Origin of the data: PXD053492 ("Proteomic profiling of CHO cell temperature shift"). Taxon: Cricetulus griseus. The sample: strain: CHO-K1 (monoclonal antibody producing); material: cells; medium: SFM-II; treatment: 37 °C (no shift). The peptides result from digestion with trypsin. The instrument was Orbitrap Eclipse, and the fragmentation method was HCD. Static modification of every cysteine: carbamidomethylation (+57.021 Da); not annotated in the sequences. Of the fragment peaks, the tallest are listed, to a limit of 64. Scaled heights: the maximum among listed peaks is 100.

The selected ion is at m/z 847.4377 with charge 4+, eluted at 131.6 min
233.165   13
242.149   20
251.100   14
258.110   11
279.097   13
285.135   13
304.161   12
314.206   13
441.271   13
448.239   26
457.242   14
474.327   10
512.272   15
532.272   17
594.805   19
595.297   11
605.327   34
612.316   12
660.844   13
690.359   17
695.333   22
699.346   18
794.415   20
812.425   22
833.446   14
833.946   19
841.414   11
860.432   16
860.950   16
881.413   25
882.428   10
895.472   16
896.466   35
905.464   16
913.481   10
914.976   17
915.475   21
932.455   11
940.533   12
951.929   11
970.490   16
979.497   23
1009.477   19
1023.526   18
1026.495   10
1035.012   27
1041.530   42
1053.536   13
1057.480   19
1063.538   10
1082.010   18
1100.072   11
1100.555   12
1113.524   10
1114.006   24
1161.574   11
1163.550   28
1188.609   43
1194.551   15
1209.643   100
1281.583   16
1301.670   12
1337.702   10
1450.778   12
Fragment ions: 1209.643 [y11], 1188.609 [b10], 1041.530 [b9], 605.327 [y11²⁺], 1035.012 [y18-NH3²⁺], 448.239 [b8-H2O²⁺], 979.497 [y17²⁺], 812.425 [b7], 915.475 [y16²⁺+i], 242.149 [internal IQ], 794.415 [b7-H2O], 594.805 [b10²⁺], 833.946 [y15²⁺+i], 1023.526 [b9-H2O], 699.346 [b6], 914.976 [y16²⁺], 895.472 [b8-H2O], 970.490 [y17-H2O²⁺], 512.272 [b9-H2O²⁺], 833.446 [y15²⁺], 251.100 [internal YS], 457.242 [b8²⁺], 660.844 [y12-NH3²⁺], 314.206 [internal ISL], 285.135 [b2], 612.316 [b5], 1450.778 [y13], 1301.670 [b11], 940.533 [y8], 258.110 [internal QE], 1100.072 [y19²⁺], 474.327 [y4], 913.481 [b8], 1337.702 [y12]
Plausible peptides:
* FHVDISLTQFIQEYSQLQPGDHLTDITLK (99%)
Mods: none; Elemental formula: C154H236N38O48; Calculated monoisotopic mass: 3385.7194 Da; Mass error: +0.7 ppm; Share of listed intensity explained: 59%; Bonds covered: 16 of 28; Organism: Cricetulus griseus; Neutral mass: 3385.722 Da
Further peaks fit a co-eluting peptide: SDPLCVLFLNTSGQQWYEVER, charge 3, m/z 847.74; its peaks: 304.161 [y2], 532.272 [y4], 695.333 [y5], 881.413 [y6], 932.455 [b8], 1009.477 [y7], 1194.551 [y9], 1281.583 [y10]